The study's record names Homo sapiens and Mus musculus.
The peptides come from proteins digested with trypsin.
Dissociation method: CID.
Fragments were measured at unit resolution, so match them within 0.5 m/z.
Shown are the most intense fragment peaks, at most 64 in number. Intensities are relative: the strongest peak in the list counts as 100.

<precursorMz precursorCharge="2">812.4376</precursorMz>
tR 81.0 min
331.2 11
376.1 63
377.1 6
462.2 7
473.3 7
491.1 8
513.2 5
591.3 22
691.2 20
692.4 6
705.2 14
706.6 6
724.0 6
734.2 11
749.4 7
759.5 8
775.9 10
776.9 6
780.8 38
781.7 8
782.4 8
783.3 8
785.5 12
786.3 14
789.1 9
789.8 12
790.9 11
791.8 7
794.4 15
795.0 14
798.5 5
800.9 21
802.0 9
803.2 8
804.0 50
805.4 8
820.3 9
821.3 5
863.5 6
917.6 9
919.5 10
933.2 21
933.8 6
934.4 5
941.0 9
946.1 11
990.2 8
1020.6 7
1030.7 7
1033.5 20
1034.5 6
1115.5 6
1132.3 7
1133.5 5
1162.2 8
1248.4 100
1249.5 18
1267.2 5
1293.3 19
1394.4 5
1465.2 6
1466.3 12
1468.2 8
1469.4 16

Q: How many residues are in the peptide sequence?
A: The peptide has 10 residues.

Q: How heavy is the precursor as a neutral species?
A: Applying (m/z − 1.00728) × 2 yields 1622.861 Da.

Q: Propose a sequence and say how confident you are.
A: (+229.16)-TMENVESLDK(+229.16), secure, 99%

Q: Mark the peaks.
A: 376.1 = y1, 491.1 = y2, 691.2 = y4, 820.3 = y5, 919.5 = y6, 1033.5 = y7, 1293.3 = y9, 331.2 = b1, 462.2 = b2, 591.3 = b3, 705.2 = b4, 933.2 = b6, 1020.6 = b7, 1248.4 = b9, 473.3 = y2-H2O, 786.3 = b5-H2O, 1115.5 = b8-H2O, 377.1 = y1 13C, 821.3 = y5 13C, 1034.5 = y7 13C, 1249.5 = b9 13C

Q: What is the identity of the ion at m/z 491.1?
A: At m/z 491.1 the ion is y2, which denotes the last 2 residues (DK), charge 1+.

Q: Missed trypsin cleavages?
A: No missed cleavages.

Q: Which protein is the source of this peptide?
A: Paired amphipathic helix protein Sin3a (Sin3a, Q60520, Mus musculus), residues 1156 to 1165.

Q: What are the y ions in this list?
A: y1, y2, y4, y5, y6, y7 and y9.